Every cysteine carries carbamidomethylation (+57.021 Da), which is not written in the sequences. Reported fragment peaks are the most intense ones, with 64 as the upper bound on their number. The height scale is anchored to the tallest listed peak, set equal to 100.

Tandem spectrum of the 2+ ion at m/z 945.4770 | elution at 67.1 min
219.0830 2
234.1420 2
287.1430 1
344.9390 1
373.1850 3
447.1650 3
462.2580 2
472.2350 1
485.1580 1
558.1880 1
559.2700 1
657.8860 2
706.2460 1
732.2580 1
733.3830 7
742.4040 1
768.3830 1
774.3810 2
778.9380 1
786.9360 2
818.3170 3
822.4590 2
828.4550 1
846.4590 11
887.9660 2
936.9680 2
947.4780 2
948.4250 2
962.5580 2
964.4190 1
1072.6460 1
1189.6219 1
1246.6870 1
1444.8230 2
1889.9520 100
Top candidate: DMAEEELIILRDEVSK (secure, 99%)
Modified residues: none
Chemical formula: C80H136N20O30S
Bond coverage: 9 of 15
Identified fragments: 219.0830 a2, 234.1420 y2, 462.2580 y4, 558.1880 b5-H2O, 559.2700 y5-H2O, 657.8860 y11++, 733.3830 y6, 786.9360 y13++, 818.3170 b7, 822.4590 y14++, 828.4550 y7-H2O, 846.4590 y7, 887.9660 y15++, 936.9680 precursor-NH3++, 1072.6460 y9, 1889.9520 precursor

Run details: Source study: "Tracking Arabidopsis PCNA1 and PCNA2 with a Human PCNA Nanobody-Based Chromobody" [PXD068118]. Taxon: Arabidopsis thaliana. Conditions of this sample: material: flower buds; genotype: pPCNA1-PCNA1-TagRFP expressing; treatment: pull-down with RFP-Trap; extract: formaldehyde cross-linked RFP-Trap immunoprecipitate. The digesting enzyme was trypsin. The instrument in this experiment was timsTOF Pro 2.